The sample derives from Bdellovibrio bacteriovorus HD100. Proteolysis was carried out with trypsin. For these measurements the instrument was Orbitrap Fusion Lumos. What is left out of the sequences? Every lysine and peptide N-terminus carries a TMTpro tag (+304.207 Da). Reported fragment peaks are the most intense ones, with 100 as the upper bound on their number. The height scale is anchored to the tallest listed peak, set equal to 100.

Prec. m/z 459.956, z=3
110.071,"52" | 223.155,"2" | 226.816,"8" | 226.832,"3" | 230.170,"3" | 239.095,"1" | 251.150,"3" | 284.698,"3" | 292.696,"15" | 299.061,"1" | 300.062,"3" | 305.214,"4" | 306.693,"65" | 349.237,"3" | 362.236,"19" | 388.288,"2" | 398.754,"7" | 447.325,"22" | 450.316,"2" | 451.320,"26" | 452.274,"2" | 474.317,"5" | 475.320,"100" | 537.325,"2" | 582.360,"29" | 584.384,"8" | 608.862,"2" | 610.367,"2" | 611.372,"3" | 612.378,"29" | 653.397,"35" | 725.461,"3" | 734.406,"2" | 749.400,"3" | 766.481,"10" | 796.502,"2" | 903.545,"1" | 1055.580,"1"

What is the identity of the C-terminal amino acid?
The residue is lysine (K).

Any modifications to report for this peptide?
Negative.

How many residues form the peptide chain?
Length: 7 residues.

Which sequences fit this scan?
GIHLAMK (high)

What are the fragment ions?
- y1, 451.320
- y2, 582.360
- y3, 653.397
- y4, 766.481
- y5, 903.545
- y5^2+, 452.274
- b1, 362.236
- b2, 475.320
- b3, 612.378
- b3^2+, 306.693
- b4, 725.461
- b5, 796.502
- b5^2+, 398.754
- a2, 447.325
- a3, 584.384
- IH-CO internal, 223.155
- IH internal, 251.150
- immonium H, 110.071
- cleaved tag, 305.214

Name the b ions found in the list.
b1, b2, b3, b4 and b5.

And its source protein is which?
Electron transfer flavoprotein-ubiquinone oxidoreductase (etf-QO, Q6MPB3), residues 356 to 362.